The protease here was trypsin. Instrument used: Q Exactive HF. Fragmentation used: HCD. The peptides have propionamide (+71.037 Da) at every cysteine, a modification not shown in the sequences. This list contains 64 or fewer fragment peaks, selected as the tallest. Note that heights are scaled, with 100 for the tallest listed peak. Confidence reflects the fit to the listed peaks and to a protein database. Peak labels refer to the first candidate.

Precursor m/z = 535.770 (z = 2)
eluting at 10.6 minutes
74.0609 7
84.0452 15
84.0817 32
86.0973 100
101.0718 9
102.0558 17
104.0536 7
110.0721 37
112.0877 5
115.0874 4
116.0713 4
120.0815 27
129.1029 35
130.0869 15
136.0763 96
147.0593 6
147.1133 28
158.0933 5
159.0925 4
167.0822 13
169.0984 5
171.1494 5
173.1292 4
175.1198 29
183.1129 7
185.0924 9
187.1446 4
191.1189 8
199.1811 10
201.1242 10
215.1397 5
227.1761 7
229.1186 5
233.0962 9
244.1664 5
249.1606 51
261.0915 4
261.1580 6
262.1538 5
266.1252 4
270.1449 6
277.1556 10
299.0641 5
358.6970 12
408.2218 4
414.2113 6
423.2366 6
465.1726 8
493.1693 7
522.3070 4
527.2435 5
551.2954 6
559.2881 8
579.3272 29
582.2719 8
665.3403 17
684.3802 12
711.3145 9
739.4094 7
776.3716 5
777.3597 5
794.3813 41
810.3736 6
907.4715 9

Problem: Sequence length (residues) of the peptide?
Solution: Residue count: 8.

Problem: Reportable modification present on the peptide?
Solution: No modifications to list.

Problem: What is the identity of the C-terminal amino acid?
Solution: Arginine, i.e. R.

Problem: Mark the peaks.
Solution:
m/z 175.1198: y1+ +R
m/z 423.2366: y3+ +TF
m/z 551.2954: y4+ +Q
m/z 665.3403: y5+ +N
m/z 794.3813: y6+ +E
m/z 907.4715: y7+ +L
m/z 277.1556: b2+ +YL
m/z 158.0933: y1-NH3+
m/z 776.3716: y6-H2O+
m/z 777.3597: y6-NH3+
m/z 249.1606: a2+
m/z 74.0609: imm T
m/z 84.0452: imm E-H2O
m/z 86.0973: imm L/I
m/z 101.0718: imm Q
m/z 102.0558: imm E
m/z 112.0877: imm R-NH3
m/z 120.0815: imm F
m/z 136.0763: imm Y

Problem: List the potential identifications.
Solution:
1) YLENQTFR 99%

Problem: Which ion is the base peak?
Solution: That's imm L/I at m/z 86.0973, in other words the immonium ion of leucine or isoleucine.